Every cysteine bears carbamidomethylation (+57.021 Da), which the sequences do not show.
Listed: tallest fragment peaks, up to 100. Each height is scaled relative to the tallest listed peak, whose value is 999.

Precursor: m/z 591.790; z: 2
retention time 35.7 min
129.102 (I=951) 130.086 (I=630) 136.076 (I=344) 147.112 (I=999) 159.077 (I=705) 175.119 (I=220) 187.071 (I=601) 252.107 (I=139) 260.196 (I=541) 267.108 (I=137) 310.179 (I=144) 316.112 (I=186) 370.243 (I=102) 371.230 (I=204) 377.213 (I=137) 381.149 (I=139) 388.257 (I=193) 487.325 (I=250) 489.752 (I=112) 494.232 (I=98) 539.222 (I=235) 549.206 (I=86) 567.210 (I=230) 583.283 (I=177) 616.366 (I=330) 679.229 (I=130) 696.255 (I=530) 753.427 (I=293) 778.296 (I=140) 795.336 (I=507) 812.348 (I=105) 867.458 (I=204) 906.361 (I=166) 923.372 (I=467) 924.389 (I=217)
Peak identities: [(147.112, "y1"), (129.102, "y1-H2O"), (159.077, "a2"), (130.086, "y1-NH3"), (187.071, "b2"), (260.196, "y2"), (696.255, "b6"), (795.336, "b7"), (923.372, "b8"), (616.366, "y5"), (753.427, "y6"), (487.325, "y4"), (539.222, "a5"), (567.210, "b5"), (371.230, "y3-NH3"), (867.458, "y7"), (388.257, "y3"), (316.112, "b3"), (583.283, "p-NH3^2"), (906.361, "b8-NH3"), (778.296, "b7-NH3"), (252.107, "int NH"), (381.149, "int ENH"), (267.108, "int HE"), (377.213, "y6^2"), (679.229, "b6-NH3"), (489.752, "y8-H2O^2"), (370.243, "y3-H2O"), (494.232, "int HEVQ"), (549.206, "b5-H2O")]
Possible identities:
  DAENHEVQLK	99%
Monoisotopic mass: 1181.5677 Da; Bond coverage: 8 of 9; Protein's organism: Rattus norvegicus; Measured neutral mass: 1181.565 Da; Order not shown by the fragments: D1-A2

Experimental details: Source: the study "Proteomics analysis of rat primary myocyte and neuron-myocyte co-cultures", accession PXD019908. Source species: Rattus norvegicus. The sample: material: neonatal cardiomyocyte and sympathetic neuron co-culture cells; treatment: co-culture with sympathetic stellate neurons. Proteins were proteolysed with trypsin. Mass spectrometer: Q Exactive.